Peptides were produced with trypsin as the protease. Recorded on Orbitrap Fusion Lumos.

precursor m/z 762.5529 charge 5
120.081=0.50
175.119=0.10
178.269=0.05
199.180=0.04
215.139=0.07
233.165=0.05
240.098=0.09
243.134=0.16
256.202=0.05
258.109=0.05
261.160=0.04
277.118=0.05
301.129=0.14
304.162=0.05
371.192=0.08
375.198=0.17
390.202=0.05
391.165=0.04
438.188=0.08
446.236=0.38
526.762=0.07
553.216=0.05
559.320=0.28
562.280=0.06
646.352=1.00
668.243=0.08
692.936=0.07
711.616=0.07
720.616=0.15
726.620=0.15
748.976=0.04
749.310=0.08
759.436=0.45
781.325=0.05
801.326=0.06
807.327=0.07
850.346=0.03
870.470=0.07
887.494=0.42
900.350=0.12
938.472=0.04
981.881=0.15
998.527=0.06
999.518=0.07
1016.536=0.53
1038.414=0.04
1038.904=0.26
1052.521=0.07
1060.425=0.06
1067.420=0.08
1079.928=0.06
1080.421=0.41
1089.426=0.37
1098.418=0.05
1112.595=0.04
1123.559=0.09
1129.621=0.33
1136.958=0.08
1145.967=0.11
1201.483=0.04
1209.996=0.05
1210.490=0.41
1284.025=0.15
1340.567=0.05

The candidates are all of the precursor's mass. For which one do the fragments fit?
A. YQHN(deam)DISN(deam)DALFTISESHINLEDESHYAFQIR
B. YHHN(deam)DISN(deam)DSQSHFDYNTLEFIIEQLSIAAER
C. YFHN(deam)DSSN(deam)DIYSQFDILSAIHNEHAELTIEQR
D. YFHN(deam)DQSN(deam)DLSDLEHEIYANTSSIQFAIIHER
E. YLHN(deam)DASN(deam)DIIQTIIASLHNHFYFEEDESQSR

It's B: YHHN(deam)DISN(deam)DSQSHFDYNTLEFIIEQLSIAAER. Looking at matched b and y ions, we get 2 for A, 28 for B, 3 for C, 2 for D and 3 for E.

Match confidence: high
Other possibilities: YHHN(deam)DISNDSQ(deam)SHFDYNTLEFIIEQLSIAAER (very low)
Assignments under the best match: imm F at 120.081, y1 at 175.119, int. TL at 215.139, int. FI-CO at 233.165, int. EQ-H2O at 240.098, int. LE at 243.134, int. EQ at 258.109, int. FI at 261.160, int. EF at 277.118, b2 at 301.129, y2 at 304.162, int. IEQ at 371.192, y3 at 375.198, int. LEF at 390.202, b6^2 at 391.165, b3 at 438.188, y4 at 446.236, b4 at 553.216, y5 at 559.320, y6 at 646.352, b5 at 668.243, b17^3 at 692.936, b18^3 at 726.620, y7 at 759.436, b6 at 781.325, b20^3 at 807.327, b7-H2O at 850.346, y8-NH3 at 870.470, y8 at 887.494, b15^2 at 900.350, b16^2 at 981.881, y9-H2O at 998.527, y9-NH3 at 999.518, y9 at 1016.536, b17^2 at 1038.904, b18^2 at 1089.426, b9 at 1098.418, y10-NH3 at 1112.595, y10 at 1129.621, b19-H2O^2 at 1136.958, b19^2 at 1145.967, b20-H2O^2 at 1201.483, b20^2 at 1210.490, b21^2 at 1284.025, b22^2 at 1340.567